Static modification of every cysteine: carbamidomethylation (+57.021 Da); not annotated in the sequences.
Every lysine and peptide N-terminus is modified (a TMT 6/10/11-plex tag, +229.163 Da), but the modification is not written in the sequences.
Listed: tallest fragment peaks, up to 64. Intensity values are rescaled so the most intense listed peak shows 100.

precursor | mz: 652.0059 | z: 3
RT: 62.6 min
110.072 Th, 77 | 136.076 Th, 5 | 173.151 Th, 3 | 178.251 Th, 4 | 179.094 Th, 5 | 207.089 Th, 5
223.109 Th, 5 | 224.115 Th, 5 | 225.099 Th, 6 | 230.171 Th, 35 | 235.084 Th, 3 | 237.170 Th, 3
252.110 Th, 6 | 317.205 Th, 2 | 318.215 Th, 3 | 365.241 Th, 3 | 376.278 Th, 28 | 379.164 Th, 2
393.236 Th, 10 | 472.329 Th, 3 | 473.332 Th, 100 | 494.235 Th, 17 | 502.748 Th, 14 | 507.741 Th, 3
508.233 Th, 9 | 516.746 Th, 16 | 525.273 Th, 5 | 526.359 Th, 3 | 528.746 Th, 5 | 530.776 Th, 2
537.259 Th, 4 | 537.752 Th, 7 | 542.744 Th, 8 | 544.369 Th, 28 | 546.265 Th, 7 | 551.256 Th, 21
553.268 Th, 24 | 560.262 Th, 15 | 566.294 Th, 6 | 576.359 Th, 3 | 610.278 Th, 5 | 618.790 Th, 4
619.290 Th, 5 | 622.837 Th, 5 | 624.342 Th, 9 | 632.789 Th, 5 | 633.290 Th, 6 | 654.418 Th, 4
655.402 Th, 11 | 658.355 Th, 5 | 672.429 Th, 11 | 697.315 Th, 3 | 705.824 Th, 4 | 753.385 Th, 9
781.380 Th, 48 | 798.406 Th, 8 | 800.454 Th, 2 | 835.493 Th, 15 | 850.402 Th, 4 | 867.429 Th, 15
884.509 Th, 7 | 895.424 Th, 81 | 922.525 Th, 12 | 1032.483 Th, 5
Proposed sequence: YCVENHSYQAPK - 99%
Modifications: only the fixed ones
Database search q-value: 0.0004
Species: Desulfitobacterium hafniense
Precursor neutral mass: 1952.996 Da
Order not fixed by the main ion series: V3-E4
Peak assignments:
110.07	imm(H)
136.08	imm(Y)
207.09	int(HS-H2O)
224.12	int(NH-CO)
225.10	int(HS)
230.17	intact tag
237.17	y2++
252.11	int(NH)
365.24	a1
376.28	y1
379.16	int(SYQ)
393.24	b1
473.33	y2
507.74	b6-H2O++
508.23	b6-NH3++
516.75	b6++
525.27	a2
526.36	y3-H2O
544.37	y3
551.26	b7-H2O++
553.27	b2
560.26	b7++
624.34	a3
632.79	b8-H2O++
633.29	b8-H2O++ isotope
654.42	y4-H2O
655.40	y4-NH3
672.43	y4
697.32	b9-NH3++
705.82	b9++
753.39	a4
781.38	b4
835.49	y5
867.43	a5
895.42	b5
922.53	y6
1032.48	b6

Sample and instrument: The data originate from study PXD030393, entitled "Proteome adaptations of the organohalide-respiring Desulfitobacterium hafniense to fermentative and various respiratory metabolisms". Sample species: Desulfitobacterium hafniense DCB-2. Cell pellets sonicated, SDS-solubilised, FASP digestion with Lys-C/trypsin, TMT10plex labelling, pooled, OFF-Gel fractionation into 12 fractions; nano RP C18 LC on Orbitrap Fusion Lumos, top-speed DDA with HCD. The sample: strain: DCB-2; material: cells; extract: OFF-Gel peptide fraction; fraction: 09. Proteins were proteolysed with trypsin. Instrument and fragmentation method: Orbitrap Fusion Lumos, HCD.